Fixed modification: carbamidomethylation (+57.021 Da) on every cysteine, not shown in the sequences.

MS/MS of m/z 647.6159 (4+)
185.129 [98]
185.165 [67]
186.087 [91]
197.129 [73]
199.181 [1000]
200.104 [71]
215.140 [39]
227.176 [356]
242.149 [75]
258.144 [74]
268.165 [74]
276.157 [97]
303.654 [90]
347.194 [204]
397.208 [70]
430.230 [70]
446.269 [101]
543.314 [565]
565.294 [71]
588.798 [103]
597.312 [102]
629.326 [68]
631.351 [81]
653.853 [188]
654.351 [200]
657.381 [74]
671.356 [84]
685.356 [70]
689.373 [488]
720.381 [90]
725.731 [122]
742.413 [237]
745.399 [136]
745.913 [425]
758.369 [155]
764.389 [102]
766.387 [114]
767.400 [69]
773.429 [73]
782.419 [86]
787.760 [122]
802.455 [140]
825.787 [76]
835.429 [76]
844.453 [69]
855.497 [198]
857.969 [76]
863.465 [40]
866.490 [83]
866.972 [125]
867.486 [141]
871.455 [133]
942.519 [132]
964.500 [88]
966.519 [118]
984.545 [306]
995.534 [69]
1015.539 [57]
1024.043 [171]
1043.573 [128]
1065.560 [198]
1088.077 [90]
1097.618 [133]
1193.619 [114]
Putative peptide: no peptide assigned

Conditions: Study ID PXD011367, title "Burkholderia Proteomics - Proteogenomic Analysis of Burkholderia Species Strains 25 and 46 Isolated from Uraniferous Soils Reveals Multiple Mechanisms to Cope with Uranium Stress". Source species: Burkholderia sp. H5.7(2011). Sample conditions: strain: SRS-46; genome: SAMN08567954; material: cells; treatment: untreated (no uranium); dose: 0 µM uranium; time: 1 day; medium: 4 M medium with 0.04% yeast extract. Cleavage enzyme: trypsin. Instrument used: Q Exactive.